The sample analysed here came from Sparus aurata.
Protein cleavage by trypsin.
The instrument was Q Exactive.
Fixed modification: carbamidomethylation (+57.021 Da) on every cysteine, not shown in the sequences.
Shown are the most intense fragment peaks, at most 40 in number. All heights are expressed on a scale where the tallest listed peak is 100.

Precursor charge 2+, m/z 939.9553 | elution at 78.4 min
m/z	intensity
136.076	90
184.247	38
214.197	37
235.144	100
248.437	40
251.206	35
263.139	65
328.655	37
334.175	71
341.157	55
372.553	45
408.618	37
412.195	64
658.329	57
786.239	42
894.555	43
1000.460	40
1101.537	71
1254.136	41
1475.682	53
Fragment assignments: 136.076 immonium Y, 235.144 a2, 263.139 b2, 334.175 b3, 341.157 y3, 412.195 y4, 658.329 y6, 1101.537 y11
Proposed peptide: YVAAGSSAAGGESLFVANHA (fairly high)
Modified residues: none | Theoretical neutral mass: 1877.8908 Da | Source protein: Fructose-bisphosphate aldolase (ALDOA, A0A671YH82) | Position in protein: 343-362 | Protein's organism: Sparus aurata | Precursor neutral mass: 1877.896 Da | Specificity: one end was not made by the enzyme | Order taken from the database: Y1-V2, A4-A9, G10-L14, F15-V16, N18-A20